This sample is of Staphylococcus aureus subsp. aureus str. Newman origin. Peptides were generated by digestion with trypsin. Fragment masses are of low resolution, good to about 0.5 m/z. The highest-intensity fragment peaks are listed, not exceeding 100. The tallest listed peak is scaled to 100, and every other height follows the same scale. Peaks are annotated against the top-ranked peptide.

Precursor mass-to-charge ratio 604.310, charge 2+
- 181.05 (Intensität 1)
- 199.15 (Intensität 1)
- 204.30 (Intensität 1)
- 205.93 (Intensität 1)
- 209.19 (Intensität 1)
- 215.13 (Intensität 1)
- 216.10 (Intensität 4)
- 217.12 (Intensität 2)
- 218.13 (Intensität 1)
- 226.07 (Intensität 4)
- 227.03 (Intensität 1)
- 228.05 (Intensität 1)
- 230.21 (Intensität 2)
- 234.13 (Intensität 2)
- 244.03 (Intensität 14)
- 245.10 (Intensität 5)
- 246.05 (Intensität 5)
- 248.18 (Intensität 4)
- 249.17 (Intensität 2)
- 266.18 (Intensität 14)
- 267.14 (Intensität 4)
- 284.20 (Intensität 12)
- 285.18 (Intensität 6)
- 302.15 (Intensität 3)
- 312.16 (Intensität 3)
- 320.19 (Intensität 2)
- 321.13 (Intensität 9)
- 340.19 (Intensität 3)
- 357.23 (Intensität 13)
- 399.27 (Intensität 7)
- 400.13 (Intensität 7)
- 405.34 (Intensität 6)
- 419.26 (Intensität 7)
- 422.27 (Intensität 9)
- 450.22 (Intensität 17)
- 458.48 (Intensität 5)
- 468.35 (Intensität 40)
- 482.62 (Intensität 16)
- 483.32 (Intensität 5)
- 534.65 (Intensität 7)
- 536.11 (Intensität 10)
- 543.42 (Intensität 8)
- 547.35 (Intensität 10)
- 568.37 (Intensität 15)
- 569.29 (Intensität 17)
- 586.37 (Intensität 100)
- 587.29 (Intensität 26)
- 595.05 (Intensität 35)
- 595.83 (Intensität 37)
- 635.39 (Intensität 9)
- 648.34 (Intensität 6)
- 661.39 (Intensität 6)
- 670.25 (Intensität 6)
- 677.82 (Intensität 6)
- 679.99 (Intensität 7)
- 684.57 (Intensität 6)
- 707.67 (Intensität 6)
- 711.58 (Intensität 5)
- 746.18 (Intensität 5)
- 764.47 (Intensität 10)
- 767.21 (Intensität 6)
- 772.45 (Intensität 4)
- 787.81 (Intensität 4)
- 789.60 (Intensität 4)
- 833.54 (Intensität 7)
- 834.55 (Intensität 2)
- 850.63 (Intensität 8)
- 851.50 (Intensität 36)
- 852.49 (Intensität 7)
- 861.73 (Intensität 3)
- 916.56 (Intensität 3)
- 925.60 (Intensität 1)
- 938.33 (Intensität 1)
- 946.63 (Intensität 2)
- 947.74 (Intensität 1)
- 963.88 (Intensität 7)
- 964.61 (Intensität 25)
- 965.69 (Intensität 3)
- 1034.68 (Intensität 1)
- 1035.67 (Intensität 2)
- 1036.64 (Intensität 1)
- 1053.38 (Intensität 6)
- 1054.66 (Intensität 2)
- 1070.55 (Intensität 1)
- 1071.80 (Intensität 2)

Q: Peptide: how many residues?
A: Residue count: 10.

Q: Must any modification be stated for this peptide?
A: Yes, it has a heavy SILAC label on K8 and a heavy SILAC label on K10.

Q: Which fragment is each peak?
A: {"y7": 851.50, "prec-18(2+)": 595.05, "y8": 964.61, "y2-17": 266.18, "b2": 244.03, "b3": 357.23, "y9(2+)": 547.35, "y6": 764.47, "y5": 635.39, "y7+i": 852.49, "y7-18": 833.54, "y3": 419.26, "b2-18": 226.07, "a2": 216.10, "b3-17": 340.19, "y8+i": 965.69}

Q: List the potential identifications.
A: NELSESEK(+8)QK(+8)
Estimated confidence: 99%

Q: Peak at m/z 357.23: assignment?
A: Identity of m/z 357.23: b3 - the first 3 residues (NEL), charge 1+.

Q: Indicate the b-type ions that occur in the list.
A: b2 and b3.

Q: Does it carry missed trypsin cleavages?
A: None were missed.

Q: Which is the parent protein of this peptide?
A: ribonucleoside-diphosphate reductase (nrdF, A0A0H3K6R4), residues 211 to 220.